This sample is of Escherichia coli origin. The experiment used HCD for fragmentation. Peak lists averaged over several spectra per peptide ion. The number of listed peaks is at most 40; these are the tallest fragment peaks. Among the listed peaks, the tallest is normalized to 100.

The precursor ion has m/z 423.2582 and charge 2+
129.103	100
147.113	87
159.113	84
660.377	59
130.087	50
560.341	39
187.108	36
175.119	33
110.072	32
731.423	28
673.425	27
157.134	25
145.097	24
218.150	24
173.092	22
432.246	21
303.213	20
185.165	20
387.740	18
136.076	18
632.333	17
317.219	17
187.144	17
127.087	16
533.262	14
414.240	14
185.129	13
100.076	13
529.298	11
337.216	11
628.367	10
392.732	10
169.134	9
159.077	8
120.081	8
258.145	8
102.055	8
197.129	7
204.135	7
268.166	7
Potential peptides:
- ATIKDVAK, probability 0.99
Mods: none
Elemental formula: C37H68N10O12
Theoretical neutral mass: 844.5018 Da
Share of listed intensity explained: 49%
Protein: HTH-type transcriptional repressor PurR (purR, P0ACP7)
Protein positions: 2-9
Organism: Escherichia coli
Order not shown by the fragments: none
Identified fragments: y1 at 147.113, y2 at 218.150, y3 at 317.219, y4 at 432.246, y5 at 560.341, y6 at 673.425, y6++ at 337.216, y7++ at 387.740, b2 at 173.092, b5 at 529.298, b6 at 628.367, y1-H2O at 129.103, y1-NH3 at 130.087, y4-H2O at 414.240, b3-H2O at 268.166, a2 at 145.097